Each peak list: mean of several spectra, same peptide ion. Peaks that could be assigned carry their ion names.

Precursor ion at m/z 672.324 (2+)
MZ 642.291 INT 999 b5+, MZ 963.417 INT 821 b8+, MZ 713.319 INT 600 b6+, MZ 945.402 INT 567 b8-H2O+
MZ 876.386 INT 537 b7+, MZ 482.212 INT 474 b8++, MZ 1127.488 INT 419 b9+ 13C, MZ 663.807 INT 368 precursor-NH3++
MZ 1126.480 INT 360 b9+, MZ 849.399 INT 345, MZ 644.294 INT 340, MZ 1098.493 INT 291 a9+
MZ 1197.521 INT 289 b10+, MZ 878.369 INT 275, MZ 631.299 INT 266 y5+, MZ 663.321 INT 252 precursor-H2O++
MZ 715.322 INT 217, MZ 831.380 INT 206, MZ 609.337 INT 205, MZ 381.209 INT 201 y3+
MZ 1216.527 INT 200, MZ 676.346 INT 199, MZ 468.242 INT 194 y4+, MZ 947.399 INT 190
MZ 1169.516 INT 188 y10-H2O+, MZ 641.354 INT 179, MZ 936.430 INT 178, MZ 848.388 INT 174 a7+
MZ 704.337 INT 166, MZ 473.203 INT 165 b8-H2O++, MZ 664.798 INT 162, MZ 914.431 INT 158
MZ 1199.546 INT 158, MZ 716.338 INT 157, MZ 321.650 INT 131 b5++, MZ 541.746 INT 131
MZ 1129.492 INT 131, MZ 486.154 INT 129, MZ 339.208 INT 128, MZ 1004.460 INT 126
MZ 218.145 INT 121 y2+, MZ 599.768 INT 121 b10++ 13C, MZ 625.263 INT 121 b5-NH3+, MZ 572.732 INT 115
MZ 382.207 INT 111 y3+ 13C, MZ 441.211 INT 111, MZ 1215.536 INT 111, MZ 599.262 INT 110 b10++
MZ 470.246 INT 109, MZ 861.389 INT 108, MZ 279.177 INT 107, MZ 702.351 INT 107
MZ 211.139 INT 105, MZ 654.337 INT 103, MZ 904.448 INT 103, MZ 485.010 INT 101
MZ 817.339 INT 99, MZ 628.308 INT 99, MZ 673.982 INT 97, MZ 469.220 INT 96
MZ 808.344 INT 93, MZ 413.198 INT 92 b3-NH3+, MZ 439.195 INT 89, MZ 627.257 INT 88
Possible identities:
1. RLC[Carbamidomethyl]PDAYSYAK (99%)
Mods: carbamidomethylation on C3 | Formula: C59H90N16O18S | Theoretical neutral mass: 1342.6340 Da | Share of listed intensity explained: 58% | Bonds covered: 6 of 10 | Stretches of unproven order: R1-D5

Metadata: Organism: Zea mays. Fragmentation technique: CID.